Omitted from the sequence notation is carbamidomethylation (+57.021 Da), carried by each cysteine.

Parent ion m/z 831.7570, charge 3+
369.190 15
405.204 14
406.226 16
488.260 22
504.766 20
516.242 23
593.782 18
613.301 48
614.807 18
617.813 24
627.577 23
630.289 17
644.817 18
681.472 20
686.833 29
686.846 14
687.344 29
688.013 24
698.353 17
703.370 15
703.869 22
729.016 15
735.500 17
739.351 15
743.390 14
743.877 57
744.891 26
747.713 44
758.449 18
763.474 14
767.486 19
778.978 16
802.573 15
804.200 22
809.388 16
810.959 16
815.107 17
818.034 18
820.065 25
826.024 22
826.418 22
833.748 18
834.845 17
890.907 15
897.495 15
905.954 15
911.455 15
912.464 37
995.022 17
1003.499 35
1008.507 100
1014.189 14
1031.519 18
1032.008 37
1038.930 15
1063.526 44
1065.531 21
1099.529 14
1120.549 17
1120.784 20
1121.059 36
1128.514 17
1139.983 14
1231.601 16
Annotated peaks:
1008.507	y9
613.301	b11++
1063.526	y18-NH3++
1003.499	y17++
826.418	b15-H2O++
703.869	y12++ isotope
488.260	b5
504.766	y9++
995.022	y17-NH3++
911.455	y8
703.370	y12++
686.846	b12++
743.390	b13++
Rank 1: PGVPHPDIQFHFLPSQVIDHGR
Reliability: 45%
Measured neutral mass: 2492.249 Da

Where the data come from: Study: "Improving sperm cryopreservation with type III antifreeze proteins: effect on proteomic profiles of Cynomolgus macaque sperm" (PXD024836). The sample: organism: Macaca fascicularis; material: sperm. Digestion was done with trypsin. Source instrument: timsTOF Pro.